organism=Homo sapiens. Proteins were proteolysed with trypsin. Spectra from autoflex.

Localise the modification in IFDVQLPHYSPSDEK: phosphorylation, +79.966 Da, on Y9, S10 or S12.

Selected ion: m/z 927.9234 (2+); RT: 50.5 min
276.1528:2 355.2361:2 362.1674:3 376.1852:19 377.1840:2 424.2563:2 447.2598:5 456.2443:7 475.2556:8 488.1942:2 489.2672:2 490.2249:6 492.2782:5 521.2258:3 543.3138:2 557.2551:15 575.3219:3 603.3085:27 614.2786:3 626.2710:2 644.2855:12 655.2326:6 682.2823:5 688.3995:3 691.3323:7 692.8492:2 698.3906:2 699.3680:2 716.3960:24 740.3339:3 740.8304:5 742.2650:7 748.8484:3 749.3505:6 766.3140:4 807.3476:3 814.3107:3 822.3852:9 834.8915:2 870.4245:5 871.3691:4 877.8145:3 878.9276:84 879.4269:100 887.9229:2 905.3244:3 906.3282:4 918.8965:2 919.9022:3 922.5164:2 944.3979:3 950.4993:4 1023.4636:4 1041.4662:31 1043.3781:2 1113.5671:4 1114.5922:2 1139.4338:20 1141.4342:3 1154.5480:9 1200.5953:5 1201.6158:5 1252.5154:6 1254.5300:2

y(5) at 655.2326 and b(10) at 1200.5953 can be explained by S12 but not by S10. Evidence: y(5) at 655.2326, y(6) at 742.2650 and b(10) at 1200.5953. Fits S12. Does not fit Y9. The modified site is S12, giving IFDVQLPHYSPS[Phospho]DEK.

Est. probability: 99%
Peak identities:
276.1528 → y(2)
655.2326 → y(5)
742.2650 → y(6)
905.3244 → y(7)
1139.4338 → y(9)
1252.5154 → y(10)
740.3339 → y(12)(2+)
871.3691 → y(14)(2+)
376.1852 → b(3)
475.2556 → b(4)
603.3085 → b(5)
716.3960 → b(6)
950.4993 → b(8)
1113.5671 → b(9)
1200.5953 → b(10)
557.2551 → y(5)-98
644.2855 → y(6)-98
807.3476 → y(7)-98
944.3979 → y(8)-98
1041.4662 → y(9)-98
521.2258 → y(9)-98(2+)
1154.5480 → y(10)-98
682.2823 → y(11)-17(2+)
691.3323 → y(12)-98(2+)
748.8484 → y(13)-98(2+)
822.3852 → y(14)-98(2+)
698.3906 → b(6)-18
699.3680 → b(6)-17
447.2598 → a(4)
688.3995 → a(6)
922.5164 → a(8)
878.9276 → prec-98(2+)
918.8965 → prec-18(2+)
362.1674 → internal-FDV
456.2443 → internal-DVQL
490.2249 → internal-FDVQ
740.8304 → y(12)(2+) iso1
879.4269 → prec-98(2+) iso1